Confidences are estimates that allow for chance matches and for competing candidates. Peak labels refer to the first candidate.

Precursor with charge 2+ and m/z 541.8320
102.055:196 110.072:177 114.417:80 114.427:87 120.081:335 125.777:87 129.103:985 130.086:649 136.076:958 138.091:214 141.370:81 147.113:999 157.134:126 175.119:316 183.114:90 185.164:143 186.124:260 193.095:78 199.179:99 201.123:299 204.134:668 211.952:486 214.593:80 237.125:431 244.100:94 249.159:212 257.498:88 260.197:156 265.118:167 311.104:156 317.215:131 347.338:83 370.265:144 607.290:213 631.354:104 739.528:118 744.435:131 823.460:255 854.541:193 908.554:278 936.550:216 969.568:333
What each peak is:
| m/z | ion |
|---|---|
| 129.103 | y1-H2O |
| 130.086 | y1-NH3 |
| 147.113 | y1 |
| 201.123 | a2 |
| 260.197 | y2 |
| 370.265 | y6^2+ |
| 739.528 | y6 |
| 823.460 | b7 |
| 854.541 | y7 |
| 908.554 | a8 |
| 936.550 | b8 |
| 969.568 | y8 |
What it could be: {"LDDIRPLIK": "confident, 99%"}
Precursor mass error: -0.1 ppm; Matched intensity: 42%; Taxon: Bacillus subtilis; Order not shown by the fragments: I4-L7

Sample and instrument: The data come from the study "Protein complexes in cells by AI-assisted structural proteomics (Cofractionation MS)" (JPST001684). Species: Bacillus subtilis subsp. subtilis str. 168. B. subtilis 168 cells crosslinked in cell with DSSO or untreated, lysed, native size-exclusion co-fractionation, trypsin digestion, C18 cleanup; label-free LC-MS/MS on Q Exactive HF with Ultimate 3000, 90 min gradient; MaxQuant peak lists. Protease for the digest: trypsin.